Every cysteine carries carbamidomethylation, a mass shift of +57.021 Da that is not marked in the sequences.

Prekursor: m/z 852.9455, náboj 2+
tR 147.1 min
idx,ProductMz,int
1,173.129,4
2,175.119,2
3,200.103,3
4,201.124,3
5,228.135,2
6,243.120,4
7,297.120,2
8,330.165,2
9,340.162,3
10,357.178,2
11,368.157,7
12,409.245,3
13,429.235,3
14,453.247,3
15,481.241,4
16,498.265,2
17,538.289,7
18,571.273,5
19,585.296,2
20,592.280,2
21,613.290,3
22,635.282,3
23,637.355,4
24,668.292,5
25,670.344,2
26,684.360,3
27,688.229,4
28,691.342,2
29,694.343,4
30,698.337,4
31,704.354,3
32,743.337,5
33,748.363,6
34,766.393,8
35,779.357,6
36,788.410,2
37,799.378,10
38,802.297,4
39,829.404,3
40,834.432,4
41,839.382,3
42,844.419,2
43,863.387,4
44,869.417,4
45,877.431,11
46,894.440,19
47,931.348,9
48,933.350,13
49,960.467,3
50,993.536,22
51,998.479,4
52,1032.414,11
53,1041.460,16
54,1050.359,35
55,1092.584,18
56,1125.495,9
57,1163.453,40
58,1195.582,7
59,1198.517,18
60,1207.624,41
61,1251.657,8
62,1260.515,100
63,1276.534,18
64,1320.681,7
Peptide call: AGAANLDVVQEVEYVK
ID confidence: almost certain
Next best: none
Calculated monoisotopic mass: 1703.8730 Da; Intensity explained: 30%; Bond coverage: 10 of 15; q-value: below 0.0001; Protein match: RNA helicase (BN1205_105930, B6KVH5); Protein positions: 428-443; Neutral mass: 1703.876 Da; Residues the ladder does not order: A1-A3, A4-N5, Y14-K16
Annotation:
409.245: y3 +YVK
538.289: y4 +E
637.355: y5 +V
766.393: y6 +E
894.440: y7 +Q
993.536: y8 +V
1092.584: y9 +V
1207.624: y10 +D
1320.681: y11 +L
200.103: b3 +AGA
498.265: b6 +ANL
613.290: b7 +D
877.431: y7-NH3
368.157: b5-NH3
481.241: b6-NH3
694.343: b8-H2O
585.296: a7
844.419: prec-NH3(2+)
357.178: VQE internal

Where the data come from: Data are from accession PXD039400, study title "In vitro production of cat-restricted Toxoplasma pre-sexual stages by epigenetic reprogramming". The study covers Homo sapiens and Toxoplasma gondii RH. Sample conditions: strain: RH AP2XII-1 mAID / AP2XI-2 mAID; material: infected human foreskin fibroblast cells; genotype: AP2XII-1 and AP2XI-2 conditional double knockdown (auxin-inducible degron); treatment: indole-3-acetic acid (AP2 depletion); time: 48 h; medium: DMEM with 10% fetal bovine serum. For digestion, trypsin was used. The measurements were made on Q Exactive HF.